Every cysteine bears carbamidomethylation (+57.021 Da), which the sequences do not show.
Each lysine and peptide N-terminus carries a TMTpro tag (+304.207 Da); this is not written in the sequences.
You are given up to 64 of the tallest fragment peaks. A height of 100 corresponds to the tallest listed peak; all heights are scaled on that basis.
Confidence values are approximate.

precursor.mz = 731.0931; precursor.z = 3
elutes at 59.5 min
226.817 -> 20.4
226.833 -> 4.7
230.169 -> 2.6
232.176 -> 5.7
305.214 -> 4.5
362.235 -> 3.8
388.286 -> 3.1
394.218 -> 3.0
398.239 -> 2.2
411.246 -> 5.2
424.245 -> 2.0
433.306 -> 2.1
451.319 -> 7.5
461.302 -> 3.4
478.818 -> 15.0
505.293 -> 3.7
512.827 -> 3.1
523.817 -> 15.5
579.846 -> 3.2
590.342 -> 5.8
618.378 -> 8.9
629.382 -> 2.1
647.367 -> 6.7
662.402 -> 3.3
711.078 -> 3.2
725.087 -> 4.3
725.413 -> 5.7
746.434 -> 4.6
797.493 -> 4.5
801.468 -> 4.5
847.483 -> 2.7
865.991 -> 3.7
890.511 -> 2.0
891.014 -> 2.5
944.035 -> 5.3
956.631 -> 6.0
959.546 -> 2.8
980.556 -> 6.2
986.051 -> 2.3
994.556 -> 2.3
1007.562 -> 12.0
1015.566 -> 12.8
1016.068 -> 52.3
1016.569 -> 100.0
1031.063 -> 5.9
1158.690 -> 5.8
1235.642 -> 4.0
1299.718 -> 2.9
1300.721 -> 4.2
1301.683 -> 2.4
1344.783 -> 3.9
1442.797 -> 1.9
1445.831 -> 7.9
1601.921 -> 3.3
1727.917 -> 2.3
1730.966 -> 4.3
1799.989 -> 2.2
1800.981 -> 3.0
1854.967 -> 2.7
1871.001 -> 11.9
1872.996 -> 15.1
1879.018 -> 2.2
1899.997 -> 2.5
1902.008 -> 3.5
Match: GVEGVTSVSDKLHVR, 99%
Mods: only the fixed ones | Precursor error: -2.0 ppm | Intensity explained: 29% | Backbone bonds with an ion: 11 of 14 | Order not shown by the fragments: S9-D10, K11-L12, V14-R15
Assignments: 411.246 y3 +HVR | 956.631 y5 +KL | 478.818 y5^2 | 1158.690 y7 +SD | 579.846 y7^2 | 629.382 y8^2 +V | 1344.783 y9 +S | 1445.831 y10 +T | 1601.921 y12 +GV | 801.468 y12^2 | 1730.966 y13 +E | 865.991 y13^2 | 362.235 b1 +G | 461.302 b2 +V | 590.342 b3 +E | 647.367 b4 +G | 746.434 b5 +V | 847.483 b6 +T | 1235.642 b10 | 891.014 b12^2 +KL | 959.546 b13^2 +H | 394.218 y3-17 | 1015.566 b8-18 | 433.306 a2 | 725.087 precursor-18^3 | 725.413 precursor-17^3 | 305.214 cleaved tag

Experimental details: Digestion of the proteins employed trypsin. Acquired on Orbitrap Fusion Lumos.